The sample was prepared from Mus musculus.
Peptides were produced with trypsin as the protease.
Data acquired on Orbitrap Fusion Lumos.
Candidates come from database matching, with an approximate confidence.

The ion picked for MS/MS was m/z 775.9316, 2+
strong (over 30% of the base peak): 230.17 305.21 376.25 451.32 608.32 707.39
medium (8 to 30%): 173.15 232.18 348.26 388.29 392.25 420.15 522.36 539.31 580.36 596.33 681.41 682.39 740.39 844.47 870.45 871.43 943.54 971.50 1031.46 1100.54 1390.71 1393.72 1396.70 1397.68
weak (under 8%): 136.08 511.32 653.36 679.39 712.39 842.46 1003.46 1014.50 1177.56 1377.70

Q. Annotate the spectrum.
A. 451.32 y1 | 580.36 y2 | 681.41 y3 | 844.47 y4 | 943.54 y5 | 392.25 b1 | 608.32 b3 | 707.39 b4 | 870.45 b5 | 971.50 b6 | 1100.54 b7 | 679.39 a4 | 842.46 a5 | 136.08 immonium Y | 305.21 tag ion

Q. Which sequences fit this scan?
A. [+304.2071]-STDVYTEK[+304.2071]
Posterior probability: 99%
Likely also present: [+304.2071]-AYGGSMC[+57.0215]AK[+304.2071], 2+, precursor 776.91. Ions: 522.36 y2 | 539.31 b2 | 596.33 b3 | 653.36 b4 | 682.39 y3 | 740.39 b5 | 871.43 b6 | 1014.50 y7 | 1031.46 b7 | 1177.56 y8